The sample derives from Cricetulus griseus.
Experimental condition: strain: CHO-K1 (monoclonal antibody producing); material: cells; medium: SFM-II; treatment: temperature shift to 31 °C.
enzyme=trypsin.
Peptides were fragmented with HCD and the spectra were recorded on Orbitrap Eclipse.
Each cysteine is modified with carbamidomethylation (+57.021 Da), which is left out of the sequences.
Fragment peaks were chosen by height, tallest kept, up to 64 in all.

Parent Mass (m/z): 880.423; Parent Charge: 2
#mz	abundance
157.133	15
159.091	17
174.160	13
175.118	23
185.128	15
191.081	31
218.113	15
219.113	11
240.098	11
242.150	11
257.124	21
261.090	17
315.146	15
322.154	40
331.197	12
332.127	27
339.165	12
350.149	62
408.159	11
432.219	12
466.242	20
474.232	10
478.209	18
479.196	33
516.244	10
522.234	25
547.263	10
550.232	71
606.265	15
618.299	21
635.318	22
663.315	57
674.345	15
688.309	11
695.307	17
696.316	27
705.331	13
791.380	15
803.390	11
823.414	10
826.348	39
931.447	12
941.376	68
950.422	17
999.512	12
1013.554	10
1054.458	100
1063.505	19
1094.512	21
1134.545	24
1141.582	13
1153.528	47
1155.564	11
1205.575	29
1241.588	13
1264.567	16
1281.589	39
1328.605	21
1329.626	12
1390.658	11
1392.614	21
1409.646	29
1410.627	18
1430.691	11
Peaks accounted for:
  157.133 a2
  175.118 y1
  185.128 b2
  674.345 y5
  950.422 y7
  999.512 y8-64
  1063.505 y8
  1134.545 y9
  1141.582 y10-64
  1205.575 y10
  1390.658 y12
Candidate peptides:
#1 AIANGQAALEM(+15.99)LQEER (confidence 90%)
Formula: C72H122N22O27S | Explained intensity: 13% | Backbone bonds with an ion: 8 of 15 | Precursor neutral mass: 1758.831 Da
Probable co-eluting peptide: YWQQVIDMNDYQR, charge 2, m/z 879.89; its peaks: b2 350.149, y3 466.242, b3 478.209, b4 606.265, y5 695.307, b5 705.331, y6 826.348, y7 941.376, y8 1054.458, y9 1153.528, y10 1281.589, y11 1409.646